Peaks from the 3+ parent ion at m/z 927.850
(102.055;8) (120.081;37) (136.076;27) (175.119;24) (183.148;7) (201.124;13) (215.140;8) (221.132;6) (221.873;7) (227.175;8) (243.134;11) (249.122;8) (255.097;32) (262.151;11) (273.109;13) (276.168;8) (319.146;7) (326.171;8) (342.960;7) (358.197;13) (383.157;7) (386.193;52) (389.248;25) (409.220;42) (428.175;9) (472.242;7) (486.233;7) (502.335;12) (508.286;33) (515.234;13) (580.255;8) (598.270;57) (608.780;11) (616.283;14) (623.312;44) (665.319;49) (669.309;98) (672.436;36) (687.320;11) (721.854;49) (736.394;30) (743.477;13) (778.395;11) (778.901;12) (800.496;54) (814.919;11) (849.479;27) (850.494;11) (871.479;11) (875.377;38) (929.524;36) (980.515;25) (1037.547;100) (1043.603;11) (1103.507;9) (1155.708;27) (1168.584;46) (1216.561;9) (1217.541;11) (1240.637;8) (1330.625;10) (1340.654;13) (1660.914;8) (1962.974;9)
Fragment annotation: 175.119 y1+ +R | 276.168 y2+ +T | 389.248 y3+ +L | 502.335 y4+ +L | 672.436 y6+ +GI | 743.477 y7+ +A | 800.496 y8+ +G | 929.524 y9+ +E | 1155.708 y11+ +LI | 1216.561 b14+ | 102.055 Imm-E
Rank 1: NGPVAM[+15.9949]VGSAAMGGILLALIEGAGILLTR
Chance of being right: 75%
Other contenders: NGPVAMVGSAAM[+15.9949]GGILLALIEGAGILLTR (15%)
Same sequence; the site is what is uncertain.
Source protein: Mitochondrial import inner membrane translocase subunit Tim17-A (TIMM17A, Q99595) | Protein's organism: Homo sapiens | Precursor neutral mass: 2780.528 Da

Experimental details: Species of origin: Homo sapiens. Protease used: trypsin. Precursors were fragmented using HCD.